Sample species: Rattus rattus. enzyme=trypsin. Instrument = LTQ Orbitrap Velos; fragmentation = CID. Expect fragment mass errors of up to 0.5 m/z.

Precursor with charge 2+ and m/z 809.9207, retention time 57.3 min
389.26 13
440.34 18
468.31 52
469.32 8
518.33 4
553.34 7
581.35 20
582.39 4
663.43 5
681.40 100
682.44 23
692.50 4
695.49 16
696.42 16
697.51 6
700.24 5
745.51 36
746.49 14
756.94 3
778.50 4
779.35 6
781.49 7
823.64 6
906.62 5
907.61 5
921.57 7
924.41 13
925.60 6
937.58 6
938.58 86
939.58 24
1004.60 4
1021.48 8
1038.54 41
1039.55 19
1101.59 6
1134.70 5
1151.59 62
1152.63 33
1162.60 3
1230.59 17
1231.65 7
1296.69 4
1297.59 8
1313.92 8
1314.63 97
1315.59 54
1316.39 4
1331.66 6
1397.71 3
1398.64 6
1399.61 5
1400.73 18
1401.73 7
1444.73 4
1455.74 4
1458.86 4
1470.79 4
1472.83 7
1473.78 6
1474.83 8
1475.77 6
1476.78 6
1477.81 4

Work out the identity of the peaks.
389.26 [y3], 518.33 [y4], 681.40 [y5], 924.41 [y7], 1038.54 [y8], 1151.59 [y9], 468.31 [b1], 581.35 [b2], 695.49 [b3], 938.58 [b5], 1101.59 [b6], 1230.59 [b7], 1331.66 [b8], 1444.73 [b9], 663.43 [y5-H2O], 778.50 [y6-H2O], 779.35 [y6-NH3], 1021.48 [y8-NH3], 921.57 [b5-NH3], 1314.63 [b8-NH3], 440.34 [a1], 553.34 [a2], 469.32 [b1 isotope], 582.39 [b2 isotope], 682.44 [y5 isotope], 925.60 [y7 isotope], 939.58 [b5 isotope], 1039.55 [y8 isotope], 1152.63 [y9 isotope], 1231.65 [b7 isotope], 1315.59 [b8-NH3 isotope]

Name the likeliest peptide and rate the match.
(itraq8)-YLNQDYETLR
Match probability: 99%
Could also be: none close

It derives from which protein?
Calpain-2 catalytic subunit (Capn2, Q07009, Rattus norvegicus), residues 27 to 36.

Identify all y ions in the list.
y3, y4, y5, y7, y8 and y9.

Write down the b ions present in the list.
b1, b2, b3, b5, b6, b7, b8 and b9.

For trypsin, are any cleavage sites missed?
Count: 0.